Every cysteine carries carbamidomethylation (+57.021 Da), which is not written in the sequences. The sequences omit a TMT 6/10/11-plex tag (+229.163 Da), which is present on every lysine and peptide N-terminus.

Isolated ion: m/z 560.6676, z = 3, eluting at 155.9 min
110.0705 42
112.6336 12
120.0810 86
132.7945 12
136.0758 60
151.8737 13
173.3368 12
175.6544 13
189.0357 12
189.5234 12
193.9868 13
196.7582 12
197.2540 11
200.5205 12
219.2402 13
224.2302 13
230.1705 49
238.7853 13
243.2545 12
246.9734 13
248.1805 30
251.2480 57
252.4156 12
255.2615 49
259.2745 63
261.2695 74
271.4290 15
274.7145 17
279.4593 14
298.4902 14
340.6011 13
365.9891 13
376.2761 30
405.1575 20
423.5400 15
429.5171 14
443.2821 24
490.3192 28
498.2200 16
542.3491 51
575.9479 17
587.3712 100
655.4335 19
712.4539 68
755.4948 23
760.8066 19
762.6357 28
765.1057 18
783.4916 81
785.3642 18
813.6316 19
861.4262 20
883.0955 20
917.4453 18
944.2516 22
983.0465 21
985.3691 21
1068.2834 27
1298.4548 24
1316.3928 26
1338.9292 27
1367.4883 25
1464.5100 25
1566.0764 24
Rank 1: VNVIGAFYPNK [confident]
Calculated monoisotopic mass: 1678.9812 Da
Precursor mass error: -0.1 ppm
Share of listed intensity explained: 36%
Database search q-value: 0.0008
Species: Mytilus galloprovincialis
Order not fixed by the main ion series: V1-N2, F7-Y8
Annotated peaks:
- 587.3712: y3
- 120.0810: immonium F
- 783.4916: b6
- 712.4539: b5
- 136.0758: immonium Y
- 542.3491: b3
- 230.1705: whole tag
- 376.2761: y1
- 490.3192: y2
- 443.2821: b2
- 755.4948: a6
- 655.4335: b4

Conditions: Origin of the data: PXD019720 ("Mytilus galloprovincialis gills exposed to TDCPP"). The origin of the sample is Mytilus galloprovincialis. Sample conditions: run type: fraction series; material: gills; mixed conditions: control, solvent control (acetone) and TDCPP 10 µg/L at 7 and 28 days; extract: high pH reversed-phase peptide fraction; fraction: fraction 8. The peptides result from digestion with trypsin. Data acquired on LTQ Orbitrap Elite.